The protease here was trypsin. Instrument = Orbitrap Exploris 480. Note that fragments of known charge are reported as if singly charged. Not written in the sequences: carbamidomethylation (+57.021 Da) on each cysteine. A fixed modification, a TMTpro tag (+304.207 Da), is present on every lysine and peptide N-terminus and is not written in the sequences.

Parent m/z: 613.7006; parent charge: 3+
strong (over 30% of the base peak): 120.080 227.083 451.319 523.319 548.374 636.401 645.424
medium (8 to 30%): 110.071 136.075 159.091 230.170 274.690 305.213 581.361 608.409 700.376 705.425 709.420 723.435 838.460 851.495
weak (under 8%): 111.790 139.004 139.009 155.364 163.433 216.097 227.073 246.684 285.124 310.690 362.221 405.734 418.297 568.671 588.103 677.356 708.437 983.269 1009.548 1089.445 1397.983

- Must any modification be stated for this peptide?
  Negative.

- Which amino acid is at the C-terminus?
  It is lysine (K).

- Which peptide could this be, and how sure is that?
  FALSQLTEPPK
Assignment confidence: very strong

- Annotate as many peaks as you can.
  y1 = 451.319, y2 = 548.374, y2^2+ = 274.690, y3 = 645.424, b2 = 523.319, b3 = 636.401, b4 = 723.435, b5 = 851.495, b4-H2O = 705.425, a3 = 608.409, SQ internal = 216.097, Imm-F = 120.080, whole tag = 305.213

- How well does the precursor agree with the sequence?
  The theoretical m/z is 613.7006, which gives an error of 0.0 ppm.

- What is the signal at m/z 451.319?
  The ion y1 accounts for m/z 451.319: the last residue (K), charge 1+.